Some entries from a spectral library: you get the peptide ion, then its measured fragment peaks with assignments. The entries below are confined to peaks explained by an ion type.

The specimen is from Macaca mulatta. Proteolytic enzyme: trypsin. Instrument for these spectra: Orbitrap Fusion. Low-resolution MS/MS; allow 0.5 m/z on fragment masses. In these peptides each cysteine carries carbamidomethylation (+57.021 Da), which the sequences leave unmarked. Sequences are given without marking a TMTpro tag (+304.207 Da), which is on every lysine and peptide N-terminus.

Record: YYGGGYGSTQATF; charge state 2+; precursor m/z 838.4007
468.24	21 [b1]
567.22	12 [y5]
631.26	18 [b2]
688.37	6 [b3]
711.29	24 [y7]
745.35	8 [b4]
802.33	15 [b5]
829.41	100 [p-H2O++]
965.42	34 [b6]
966.41	8 [b6 13C]
988.45	8 [y10]
1022.45	13 [b7]
1045.37	11 [y11]
1109.46	19 [b8]
1110.55	8 [b8 13C]
1208.43	24 [y12]
1209.57	11 [y12 13C]
1210.53	22 [b9]
1211.57	9 [b9 13C]
1338.58	28 [b10]
1339.58	8 [b10 13C]
1409.58	26 [b11]
1410.57	10 [b11 13C]
Confidence in the match: almost certain